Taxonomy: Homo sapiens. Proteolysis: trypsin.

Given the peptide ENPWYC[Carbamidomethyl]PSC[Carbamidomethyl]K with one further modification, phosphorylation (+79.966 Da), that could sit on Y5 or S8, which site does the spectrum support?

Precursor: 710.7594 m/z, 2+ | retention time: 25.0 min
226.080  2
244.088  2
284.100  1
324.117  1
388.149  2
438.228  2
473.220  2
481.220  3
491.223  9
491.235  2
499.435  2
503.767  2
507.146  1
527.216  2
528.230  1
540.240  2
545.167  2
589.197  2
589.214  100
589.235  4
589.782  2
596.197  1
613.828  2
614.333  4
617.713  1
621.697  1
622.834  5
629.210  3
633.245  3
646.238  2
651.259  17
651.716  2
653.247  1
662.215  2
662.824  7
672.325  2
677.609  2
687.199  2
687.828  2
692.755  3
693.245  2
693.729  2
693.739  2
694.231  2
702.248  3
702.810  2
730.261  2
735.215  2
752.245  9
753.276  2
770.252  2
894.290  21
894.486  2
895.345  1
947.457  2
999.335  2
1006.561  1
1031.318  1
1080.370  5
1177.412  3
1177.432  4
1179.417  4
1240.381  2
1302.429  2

Position of the modification: Y5. Written out: ENPWY[Phospho]C[Carbamidomethyl]PSC[Carbamidomethyl]K. With the modification on Y5 there is a fit to y4 at 491.223, y5 at 651.259 and b5 at 770.252; with it on S8 there is not.

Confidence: 0.99
Fragment matches: 226.08 [b2-H2O]; 244.09 [b2]; 324.12 [b3-NH3]; 473.22 [y4-H2O]; 491.22 [y4]; 527.22 [b4]; 589.21 [y8^2]; 633.25 [y5-H2O]; 646.24 [y9^2]; 651.26 [y5]; 687.20 [int. PWY[Phospho]C[Carbamidomethyl]]; 702.25 [p-NH3^2]; 752.25 [b5-H2O]; 770.25 [b5]; 894.29 [y6]; 1080.37 [y7]; 1177.41 [y8]